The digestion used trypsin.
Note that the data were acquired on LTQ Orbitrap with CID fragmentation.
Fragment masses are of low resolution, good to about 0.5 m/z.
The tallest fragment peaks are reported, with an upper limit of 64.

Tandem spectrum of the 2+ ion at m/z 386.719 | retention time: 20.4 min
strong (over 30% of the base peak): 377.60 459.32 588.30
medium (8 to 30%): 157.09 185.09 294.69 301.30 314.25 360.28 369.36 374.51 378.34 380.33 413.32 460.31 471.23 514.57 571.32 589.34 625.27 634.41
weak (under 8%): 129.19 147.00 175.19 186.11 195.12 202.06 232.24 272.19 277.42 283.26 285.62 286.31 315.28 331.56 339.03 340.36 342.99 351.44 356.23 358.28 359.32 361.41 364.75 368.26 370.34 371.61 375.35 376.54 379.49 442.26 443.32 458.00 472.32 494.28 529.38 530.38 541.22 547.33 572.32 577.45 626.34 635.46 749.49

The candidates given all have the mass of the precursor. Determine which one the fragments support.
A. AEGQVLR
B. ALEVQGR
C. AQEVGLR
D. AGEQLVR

Candidate B: ALEVQGR.

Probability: 99%
Fragment ions: 157.09 -> y1-H2O or a2, 175.19 -> y1, 185.09 -> b2, 232.24 -> y2, 294.69 -> y5(2+), 314.25 -> b3, 360.28 -> y3, 361.41 -> y3 13C, 377.60 -> precursor-H2O(2+), 413.32 -> b4, 442.26 -> y4-NH3, 459.32 -> y4, 460.31 -> y4 13C, 571.32 -> y5-NH3, 572.32 -> y5-NH3 13C, 588.30 -> y5, 589.34 -> y5 13C